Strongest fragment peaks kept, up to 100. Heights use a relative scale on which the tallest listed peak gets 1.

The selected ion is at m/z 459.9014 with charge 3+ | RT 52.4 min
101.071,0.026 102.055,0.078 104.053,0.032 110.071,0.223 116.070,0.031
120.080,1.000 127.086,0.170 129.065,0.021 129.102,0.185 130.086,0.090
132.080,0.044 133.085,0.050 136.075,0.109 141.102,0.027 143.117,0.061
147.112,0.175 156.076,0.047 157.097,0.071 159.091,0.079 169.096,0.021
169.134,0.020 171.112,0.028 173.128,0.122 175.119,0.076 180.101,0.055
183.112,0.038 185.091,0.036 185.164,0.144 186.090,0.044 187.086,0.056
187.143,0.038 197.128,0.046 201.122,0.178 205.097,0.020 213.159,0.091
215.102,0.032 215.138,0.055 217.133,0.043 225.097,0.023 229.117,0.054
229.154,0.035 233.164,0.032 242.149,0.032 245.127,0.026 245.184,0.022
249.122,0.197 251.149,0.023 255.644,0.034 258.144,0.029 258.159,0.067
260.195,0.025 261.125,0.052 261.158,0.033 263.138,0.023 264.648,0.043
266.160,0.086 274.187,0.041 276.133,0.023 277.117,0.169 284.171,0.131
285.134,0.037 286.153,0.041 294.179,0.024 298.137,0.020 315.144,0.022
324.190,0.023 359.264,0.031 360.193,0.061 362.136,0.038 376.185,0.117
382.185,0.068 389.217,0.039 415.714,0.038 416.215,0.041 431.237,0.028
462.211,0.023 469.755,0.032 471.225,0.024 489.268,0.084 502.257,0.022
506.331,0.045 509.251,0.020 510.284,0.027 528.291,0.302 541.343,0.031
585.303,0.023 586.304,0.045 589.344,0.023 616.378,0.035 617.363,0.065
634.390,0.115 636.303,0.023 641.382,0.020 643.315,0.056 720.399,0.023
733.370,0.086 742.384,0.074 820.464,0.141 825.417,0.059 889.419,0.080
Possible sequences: {"FEVIM[+15.9949]VDPFHK": "secure, 99%"}
Mods: oxidation on M5
Monoisotopic mass: 1376.6799 Da
Explained intensity: 59%
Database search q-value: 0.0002
From protein: Ribosomal protein L15 (LOC116306391, A0A6P8J417)
Location: 162-172
Order taken from the database: F1-E2
Peak labels: 102.055 E immonium | 104.053 M immonium | 110.071 H immonium | 120.080 F immonium | 129.102 y1-H2O+ | 130.086 y1-NH3+ | 147.112 y1+ | 185.164 VI-CO internal | 201.122 EV-CO internal | 213.159 VI internal | 215.102 VD internal | 217.133 PF-CO internal | 229.117 EV internal | 245.127 PF internal | 249.122 a2+ | 261.125 IM[+15.9949] internal | 264.648 y4++ | 266.160 y2-H2O+ | 277.117 b2+ | 284.171 y2+ | 285.134 FH internal | 360.193 VIM[+15.9949] internal | 362.136 M[+15.9949]VD internal | 376.185 b3+ | 382.185 PFH internal | 431.237 y3+ | 489.268 b4+ | 510.284 y4-H2O+ | 528.291 y4+ | 636.303 b5+ | 643.315 y5+ | 742.384 y6+ | 825.417 y7-CH4SO+ | 889.419 y7+

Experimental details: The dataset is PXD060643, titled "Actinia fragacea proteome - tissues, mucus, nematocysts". Sample origin: Actinia fragacea. Recorded for this sample: extract: SDT buffer protein extract, trypsin digest. Digestion enzyme: trypsin. Analysis was carried out on Q Exactive HF.